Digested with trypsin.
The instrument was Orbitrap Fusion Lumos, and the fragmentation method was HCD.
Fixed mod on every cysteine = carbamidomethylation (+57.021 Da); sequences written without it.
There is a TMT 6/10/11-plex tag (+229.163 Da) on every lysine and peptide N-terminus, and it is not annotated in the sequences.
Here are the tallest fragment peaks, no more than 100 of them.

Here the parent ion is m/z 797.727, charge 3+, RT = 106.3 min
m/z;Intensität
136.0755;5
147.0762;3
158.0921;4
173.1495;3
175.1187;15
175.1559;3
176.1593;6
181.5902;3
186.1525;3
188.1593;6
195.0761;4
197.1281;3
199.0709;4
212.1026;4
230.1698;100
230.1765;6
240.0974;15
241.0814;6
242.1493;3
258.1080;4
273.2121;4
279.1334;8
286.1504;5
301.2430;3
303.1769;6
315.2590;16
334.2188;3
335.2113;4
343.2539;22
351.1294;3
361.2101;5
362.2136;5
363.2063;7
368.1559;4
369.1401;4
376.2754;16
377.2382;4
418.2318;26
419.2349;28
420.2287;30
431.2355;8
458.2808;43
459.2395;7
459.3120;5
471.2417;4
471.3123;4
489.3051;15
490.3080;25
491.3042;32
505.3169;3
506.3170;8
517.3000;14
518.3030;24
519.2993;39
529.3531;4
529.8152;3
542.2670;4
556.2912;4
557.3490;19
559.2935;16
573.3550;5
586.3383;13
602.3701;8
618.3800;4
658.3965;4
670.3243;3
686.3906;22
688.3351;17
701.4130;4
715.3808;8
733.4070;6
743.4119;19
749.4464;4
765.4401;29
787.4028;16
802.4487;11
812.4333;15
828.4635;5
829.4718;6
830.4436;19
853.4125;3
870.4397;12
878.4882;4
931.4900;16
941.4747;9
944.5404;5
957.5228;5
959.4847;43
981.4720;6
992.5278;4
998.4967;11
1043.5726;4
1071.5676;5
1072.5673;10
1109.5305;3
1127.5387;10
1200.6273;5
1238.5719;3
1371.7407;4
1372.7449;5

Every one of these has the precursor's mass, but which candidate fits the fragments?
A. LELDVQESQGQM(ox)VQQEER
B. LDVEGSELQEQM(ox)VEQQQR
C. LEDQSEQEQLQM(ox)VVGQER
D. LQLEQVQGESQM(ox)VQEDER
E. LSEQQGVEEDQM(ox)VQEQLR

B fits best. The counts of b and y ions that match are 2 for A, 15 for B, 3 for C, 3 for D and 2 for E.

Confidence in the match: secure
Identified fragments: y1 = 175.12, y2 = 303.18, y3 = 431.24, y4 = 559.29, y5 = 688.34, y6 = 787.40, b1 = 343.25, b2 = 458.28, b3 = 557.35, b4 = 686.39, b5 = 743.41, b6 = 830.44, b7 = 959.48, b8 = 1072.57, b9 = 1200.63, y1-NH3 = 158.09, y2-NH3 = 286.15, y4-NH3 = 542.27, y5-H2O = 670.32, y7-CH4SO = 870.44, y8-CH4SO = 998.50, y9-CH4SO = 1127.54, b6-H2O = 812.43, b7-H2O = 941.47, a1 = 315.26, a3 = 529.35, a4 = 658.40, a6 = 802.45, a7 = 931.49, tag ion = 230.17